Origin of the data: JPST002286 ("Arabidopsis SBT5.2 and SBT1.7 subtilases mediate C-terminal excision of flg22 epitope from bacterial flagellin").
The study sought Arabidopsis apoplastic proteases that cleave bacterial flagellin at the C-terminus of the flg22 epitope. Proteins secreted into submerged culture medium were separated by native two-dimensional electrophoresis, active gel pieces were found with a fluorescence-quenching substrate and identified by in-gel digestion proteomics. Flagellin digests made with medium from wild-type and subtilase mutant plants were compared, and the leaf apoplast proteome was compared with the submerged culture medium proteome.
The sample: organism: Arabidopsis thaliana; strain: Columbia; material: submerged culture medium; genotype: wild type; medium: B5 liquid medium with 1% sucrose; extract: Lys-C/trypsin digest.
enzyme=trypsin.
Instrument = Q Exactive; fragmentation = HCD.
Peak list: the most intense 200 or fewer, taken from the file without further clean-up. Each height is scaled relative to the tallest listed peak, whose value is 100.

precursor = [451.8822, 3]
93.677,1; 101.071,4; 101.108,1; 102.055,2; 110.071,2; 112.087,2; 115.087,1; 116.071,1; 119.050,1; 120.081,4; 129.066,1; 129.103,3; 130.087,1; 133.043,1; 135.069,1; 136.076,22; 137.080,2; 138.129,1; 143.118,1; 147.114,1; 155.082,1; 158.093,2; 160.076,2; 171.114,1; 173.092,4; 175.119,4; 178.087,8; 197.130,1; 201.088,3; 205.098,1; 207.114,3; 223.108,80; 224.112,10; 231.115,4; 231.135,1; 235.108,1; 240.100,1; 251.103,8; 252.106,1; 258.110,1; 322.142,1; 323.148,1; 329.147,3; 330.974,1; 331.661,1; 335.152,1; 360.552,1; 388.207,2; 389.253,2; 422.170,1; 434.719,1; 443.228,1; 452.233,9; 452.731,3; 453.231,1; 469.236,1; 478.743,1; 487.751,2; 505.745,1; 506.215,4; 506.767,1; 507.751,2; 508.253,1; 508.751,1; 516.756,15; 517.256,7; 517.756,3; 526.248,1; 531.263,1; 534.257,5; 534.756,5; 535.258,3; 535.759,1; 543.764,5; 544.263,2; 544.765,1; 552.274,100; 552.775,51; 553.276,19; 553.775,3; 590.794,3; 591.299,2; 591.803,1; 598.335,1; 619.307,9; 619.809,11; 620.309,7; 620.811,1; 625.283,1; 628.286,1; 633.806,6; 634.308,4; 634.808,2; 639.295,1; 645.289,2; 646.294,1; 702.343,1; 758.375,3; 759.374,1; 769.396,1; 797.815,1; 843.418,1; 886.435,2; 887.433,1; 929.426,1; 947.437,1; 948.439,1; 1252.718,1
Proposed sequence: SYAEQLRGNC[Carbamidomethyl]R
Confidence in the match: 99%
PTMs: carbamidomethylation on C10
Calculated mass: 1352.6255 Da
Precursor mass error: -0.6 ppm
Share of listed intensity explained: 76%
Bond coverage: 8 of 10
Precursor neutral mass: 1352.625 Da
Stretches of unproven order: E4-Q5, G8-N9
Fragment matches:
y9++	552.274
a2	223.108
y9++ isotope	552.775
immonium Y	136.076
y9++ 2nd isotope	553.276
y8++	516.756
a2 isotope	224.112
b2	251.103
y8++ isotope	517.256
y10++	633.806
y9-NH3++	543.764
y4	506.215
y10++ isotope	634.308
internal AE-CO	173.092
y1	175.119
immonium Q	101.071
y9++ 3rd isotope	553.775
y8++ 2nd isotope	517.756
internal AEQ	329.147
internal AE	201.088
y6-NH3	758.375
internal YA-CO	207.114
immonium E	102.055
y5-NH3	645.289
immonium R-NH3	112.087
y10++ 2nd isotope	634.808
y9-NH3++ isotope	544.263
y7-NH3	886.435
y1-NH3	158.093
y8-H2O++	507.751
y6++	388.207
immonium Y isotope	137.080
immonium C(cam)	133.043
y5++	331.661
y7-NH3 isotope	887.433
y2	335.152
y5-NH3 isotope	646.294
y6-NH3 isotope	759.374
y9-NH3++ 2nd isotope	544.765
internal YA	235.108
y8-H2O++ isotope	508.253
internal EQ	258.110
internal EQ-H2O	240.100
b2 isotope	252.106
b3	322.142